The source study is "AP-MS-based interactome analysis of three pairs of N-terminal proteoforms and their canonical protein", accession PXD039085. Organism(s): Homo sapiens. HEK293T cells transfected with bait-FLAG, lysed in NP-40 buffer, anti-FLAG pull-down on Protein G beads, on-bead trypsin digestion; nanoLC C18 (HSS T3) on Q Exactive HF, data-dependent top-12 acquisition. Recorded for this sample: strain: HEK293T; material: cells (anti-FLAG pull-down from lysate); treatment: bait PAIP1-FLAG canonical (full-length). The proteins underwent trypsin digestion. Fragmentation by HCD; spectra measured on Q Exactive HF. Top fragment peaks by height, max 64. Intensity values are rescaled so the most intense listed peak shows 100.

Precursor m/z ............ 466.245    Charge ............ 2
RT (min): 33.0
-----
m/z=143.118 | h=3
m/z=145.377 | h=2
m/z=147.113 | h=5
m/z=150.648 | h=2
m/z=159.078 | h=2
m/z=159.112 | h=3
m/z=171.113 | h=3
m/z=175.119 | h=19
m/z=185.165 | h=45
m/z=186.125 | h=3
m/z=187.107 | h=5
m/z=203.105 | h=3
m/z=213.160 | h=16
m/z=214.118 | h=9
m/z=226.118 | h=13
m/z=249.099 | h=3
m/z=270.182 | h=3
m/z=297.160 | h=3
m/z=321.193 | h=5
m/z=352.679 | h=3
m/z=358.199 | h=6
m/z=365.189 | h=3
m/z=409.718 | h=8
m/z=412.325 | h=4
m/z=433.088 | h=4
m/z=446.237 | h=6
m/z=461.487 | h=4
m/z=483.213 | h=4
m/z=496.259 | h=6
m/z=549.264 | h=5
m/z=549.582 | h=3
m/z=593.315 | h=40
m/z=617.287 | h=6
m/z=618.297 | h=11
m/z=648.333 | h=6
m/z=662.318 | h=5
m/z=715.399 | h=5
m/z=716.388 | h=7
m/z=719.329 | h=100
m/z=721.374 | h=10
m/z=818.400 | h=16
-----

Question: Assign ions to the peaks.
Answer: 175.119 is y1 +R, 446.237 is y4 +VGD, 662.318 is y6 +SE, 719.329 is y7 +G, 818.400 is y8 +V, 213.160 is b2 +LV, 270.182 is b3 +G, 185.165 is a2

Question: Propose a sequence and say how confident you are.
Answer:
1) LVGSEVGDR, 0.99